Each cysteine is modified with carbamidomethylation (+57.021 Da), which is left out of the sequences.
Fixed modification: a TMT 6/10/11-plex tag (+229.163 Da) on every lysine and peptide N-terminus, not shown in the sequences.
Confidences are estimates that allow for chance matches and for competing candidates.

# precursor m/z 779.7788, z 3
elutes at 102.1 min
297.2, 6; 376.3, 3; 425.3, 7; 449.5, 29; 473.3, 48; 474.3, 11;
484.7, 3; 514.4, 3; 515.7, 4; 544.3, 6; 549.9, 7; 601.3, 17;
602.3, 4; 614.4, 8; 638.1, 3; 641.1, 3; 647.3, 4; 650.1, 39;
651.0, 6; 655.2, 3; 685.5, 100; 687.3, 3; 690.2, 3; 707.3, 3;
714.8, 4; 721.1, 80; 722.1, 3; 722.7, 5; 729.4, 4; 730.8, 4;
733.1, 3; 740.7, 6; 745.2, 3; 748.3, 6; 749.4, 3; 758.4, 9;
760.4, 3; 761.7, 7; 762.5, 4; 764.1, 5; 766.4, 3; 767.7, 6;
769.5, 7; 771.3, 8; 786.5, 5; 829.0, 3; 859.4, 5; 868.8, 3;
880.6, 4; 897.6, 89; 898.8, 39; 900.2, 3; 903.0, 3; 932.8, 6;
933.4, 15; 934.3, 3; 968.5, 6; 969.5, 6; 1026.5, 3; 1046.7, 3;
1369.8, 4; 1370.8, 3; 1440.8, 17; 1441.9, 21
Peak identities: y1 at 376.3 | y7++ at 449.5 | y2 at 473.3 | y2 13C at 474.3 | y3 at 544.3 | y4 at 601.3 | y4 13C at 602.3 | b10++ at 614.4 | b11++ at 650.1 | b12++ at 685.5 | b5 at 687.3 | b13++ at 721.1 | y5 at 729.4 | a6 at 758.4 | b6 at 786.5 | y7 or b17++ at 897.6 | b18++ at 933.4 | y8 at 968.5 | b12 at 1369.8 | b12 13C at 1370.8 | b13 at 1440.8
Match: ITDGAVLQAEAAAPAQGAPK (probable)
Mods: only the fixed ones; Molecular formula: C97[13C]8H175N25[15N]2O32; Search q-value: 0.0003; Protein: Carbonic anhydrase (PAPYR_6985, A0ABQ8UFG6); Organism: Paratrimastix pyriformis; Neutral mass: 2336.315 Da; Stretches of unproven order: I1-A5, L7-E10, P14-A15

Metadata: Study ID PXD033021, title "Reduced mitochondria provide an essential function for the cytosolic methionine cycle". Species sampled: Paratrimastix pyriformis. Recorded for this sample: material: cells; tmt channels: differential centrifugation subcellular fractions (LOPIT). Digestion protease: trypsin. MS instrument: Orbitrap Fusion | fragmentation: CID. Fragment m/z values are accurate only to about 0.5.